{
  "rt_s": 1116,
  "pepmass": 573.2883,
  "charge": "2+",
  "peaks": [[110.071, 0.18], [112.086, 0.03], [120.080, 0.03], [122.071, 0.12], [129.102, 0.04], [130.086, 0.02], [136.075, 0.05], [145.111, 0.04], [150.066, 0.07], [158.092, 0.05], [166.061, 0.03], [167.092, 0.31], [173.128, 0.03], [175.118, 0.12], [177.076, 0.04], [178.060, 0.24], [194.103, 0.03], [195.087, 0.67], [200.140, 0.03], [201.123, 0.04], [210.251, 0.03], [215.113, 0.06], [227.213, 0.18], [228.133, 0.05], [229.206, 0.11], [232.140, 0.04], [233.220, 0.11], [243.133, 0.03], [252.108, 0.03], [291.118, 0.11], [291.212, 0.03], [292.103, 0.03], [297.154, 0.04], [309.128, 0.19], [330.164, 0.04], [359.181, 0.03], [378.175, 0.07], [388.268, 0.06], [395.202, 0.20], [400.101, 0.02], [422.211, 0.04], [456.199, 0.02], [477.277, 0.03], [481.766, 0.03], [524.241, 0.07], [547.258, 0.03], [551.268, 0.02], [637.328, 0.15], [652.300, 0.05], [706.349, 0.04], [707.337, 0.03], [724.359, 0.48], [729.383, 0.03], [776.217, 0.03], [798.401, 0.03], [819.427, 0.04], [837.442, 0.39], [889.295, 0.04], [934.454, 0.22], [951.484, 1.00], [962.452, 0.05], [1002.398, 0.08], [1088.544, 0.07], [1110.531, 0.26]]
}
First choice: GHNLSLEYGR (0.99)
PTMs: none
Theoretical neutral mass: 1144.5625 Da
Matched intensity: 72%
Bond coverage: 9 of 9
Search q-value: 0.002
Measured neutral mass: 1144.562 Da
Assignments: 951.484 -> y8 | 195.087 -> b2 | 724.359 -> y6 | 837.442 -> y7 | 167.092 -> a2 | 934.454 -> y8-NH3 | 395.202 -> y3 | 309.128 -> b3 | 110.071 -> imm(H) | 637.328 -> y5 | 175.118 -> y1 | 291.118 -> b3-H2O | 1088.544 -> y9 | 524.241 -> y4 | 378.175 -> y3-NH3 | 215.113 -> y2-NH3 | 228.133 -> int(NL) | 158.092 -> y1-NH3 | 136.075 -> imm(Y) | 330.164 -> int(SLE) | 232.140 -> y2 | 177.076 -> b2-H2O | 706.349 -> y6-H2O | 201.123 -> int(LS) | 422.211 -> b4 | 819.427 -> y7-H2O | 252.108 -> int(HN) | 112.086 -> imm(R-NH3) | 200.140 -> int(NL-CO) | 173.128 -> int(LS-CO) | 292.103 -> b3-NH3 | 707.337 -> y6-NH3 | 243.133 -> int(LE)

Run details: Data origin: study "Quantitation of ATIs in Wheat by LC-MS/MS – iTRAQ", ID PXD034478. The study's record names Triticum aestivum and Triticum turgidum subsp. durum. Amylase/trypsin inhibitors (ATIs) were silenced in common wheat (Bobwhite, by RNAi) and durum wheat (Svevo, by CRISPR-Cas9 editing), and controls and silenced lines were compared by several LC-MS/MS quantitation approaches. In this iTRAQ dataset each durum or common wheat repetition combined the control cultivar (two channels) and one silenced line (two channels) in a 4-plex, fractionated into 12 high-pH fractions. Recorded for this sample: material: wholemeal flour (grain); extract: total extractable protein (50% 1-propanol, Tris-HCl, DTT), tryptic peptides; itraq mix: control cultivar (114, 116) and ATI-silenced line (115, 117). Proteins were proteolysed with trypsin. Acquisition instrument: Q Exactive HF.